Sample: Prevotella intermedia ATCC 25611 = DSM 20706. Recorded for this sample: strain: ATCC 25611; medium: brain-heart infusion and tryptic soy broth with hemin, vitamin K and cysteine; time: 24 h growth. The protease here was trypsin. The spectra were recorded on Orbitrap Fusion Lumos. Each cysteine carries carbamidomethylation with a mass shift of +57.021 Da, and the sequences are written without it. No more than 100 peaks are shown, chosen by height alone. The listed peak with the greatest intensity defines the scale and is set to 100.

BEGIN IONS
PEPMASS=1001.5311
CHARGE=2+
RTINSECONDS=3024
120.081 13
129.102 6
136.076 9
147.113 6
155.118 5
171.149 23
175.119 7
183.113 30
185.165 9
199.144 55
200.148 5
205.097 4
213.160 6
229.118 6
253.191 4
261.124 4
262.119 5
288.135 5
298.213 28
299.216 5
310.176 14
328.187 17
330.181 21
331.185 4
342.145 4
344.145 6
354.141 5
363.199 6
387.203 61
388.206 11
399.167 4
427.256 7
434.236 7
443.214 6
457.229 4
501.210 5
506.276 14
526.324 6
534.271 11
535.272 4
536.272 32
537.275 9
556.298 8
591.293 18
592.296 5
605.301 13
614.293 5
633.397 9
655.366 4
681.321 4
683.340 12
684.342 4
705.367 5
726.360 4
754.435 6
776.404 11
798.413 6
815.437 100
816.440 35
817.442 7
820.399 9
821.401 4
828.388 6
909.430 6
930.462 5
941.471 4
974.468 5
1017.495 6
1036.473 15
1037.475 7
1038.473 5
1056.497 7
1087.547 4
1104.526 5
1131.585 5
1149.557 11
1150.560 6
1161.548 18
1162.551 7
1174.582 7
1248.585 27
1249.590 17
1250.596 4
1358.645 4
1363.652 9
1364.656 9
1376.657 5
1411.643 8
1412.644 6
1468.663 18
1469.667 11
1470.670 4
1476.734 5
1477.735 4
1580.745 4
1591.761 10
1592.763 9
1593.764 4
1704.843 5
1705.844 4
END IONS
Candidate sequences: {"VVVIDLDVISEHFPEYK": "secure, 99%"}
PTMs: none; Precursor mass error: +0.9 ppm; Bonds covered: 13 of 16; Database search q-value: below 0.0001; Neutral mass: 2001.048 Da; Residues whose order the peaks leave open: S10-E11, P14-E15
Ions assigned:
147.113  y1+
310.176  y2+
536.272  y4+
683.340  y5+
820.399  y6+
1036.473  y8+
1149.557  y9+
1363.652  y11+
1476.734  y12+
1591.761  y13+
1704.843  y14+
199.144  b2+
298.213  b3+
526.324  b5+
754.435  b7+
129.102  y1-H2O+
171.149  a2+
328.187  int. VID
344.145  int. DLD
354.141  int. SEH
427.256  int. VVID
443.214  int. DLDV
457.229  int. IDLD
501.210  int. SEHF
120.081  immonium F
136.076  immonium Y
200.148  b2+ 13C
299.216  b3+ 13C
537.275  y4+ 13C
684.342  y5+ 13C
821.401  y6+ 13C
1037.475  y8+ 13C
1038.473  y8+ 13C2
1150.560  y9+ 13C
1364.656  y11+ 13C
1477.735  y12+ 13C
1592.763  y13+ 13C
1593.764  y13+ 13C2
1705.844  y14+ 13C